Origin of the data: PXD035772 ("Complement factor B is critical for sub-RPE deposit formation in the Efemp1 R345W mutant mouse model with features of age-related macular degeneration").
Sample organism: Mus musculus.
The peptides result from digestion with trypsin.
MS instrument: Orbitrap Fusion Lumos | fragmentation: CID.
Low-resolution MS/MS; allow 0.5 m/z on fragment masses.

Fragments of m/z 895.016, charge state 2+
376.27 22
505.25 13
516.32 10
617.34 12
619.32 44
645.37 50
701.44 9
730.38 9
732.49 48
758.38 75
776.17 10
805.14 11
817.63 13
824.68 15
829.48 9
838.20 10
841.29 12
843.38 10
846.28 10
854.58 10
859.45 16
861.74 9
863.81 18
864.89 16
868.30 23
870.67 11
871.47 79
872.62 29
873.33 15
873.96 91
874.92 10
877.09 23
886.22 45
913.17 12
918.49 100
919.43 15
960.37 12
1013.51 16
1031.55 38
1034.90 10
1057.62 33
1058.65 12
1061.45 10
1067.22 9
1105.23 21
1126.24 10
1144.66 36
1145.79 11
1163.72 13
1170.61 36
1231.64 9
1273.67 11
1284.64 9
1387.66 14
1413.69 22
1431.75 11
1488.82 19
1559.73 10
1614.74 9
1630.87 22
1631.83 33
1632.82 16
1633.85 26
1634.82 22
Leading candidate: (+229.16)-ATNELIWLNEK(+229.16) (99%)
Modified residues: a TMT 6/10/11-plex tag on the N-terminus and a TMT 6/10/11-plex tag on K11; Formula: C76[13C]8H135N17[15N]2O23; Calculated monoisotopic mass: 1788.0187 Da; Matched intensity: 56%; Protein: Dystonin (Dst, Q91ZU6); Organism: Mus musculus; Residues the ladder does not order: none
Fragment assignments: 376.27 (y1), 505.25 (y2), 516.32 (b3 or y6^2), 617.34 (a4), 619.32 (y3), 645.37 (b4), 730.38 (a5), 732.49 (y4), 758.38 (b5), 871.47 (b6), 872.62 (b6 isotope), 886.22 (precursor-H2O^2), 918.49 (y5), 919.43 (y5 isotope), 1031.55 (y6), 1057.62 (b7), 1058.65 (b7 isotope), 1144.66 (y7), 1145.79 (y7 isotope), 1170.61 (b8), 1273.67 (y8), 1284.64 (b9), 1387.66 (y9), 1413.69 (b10), 1488.82 (y10)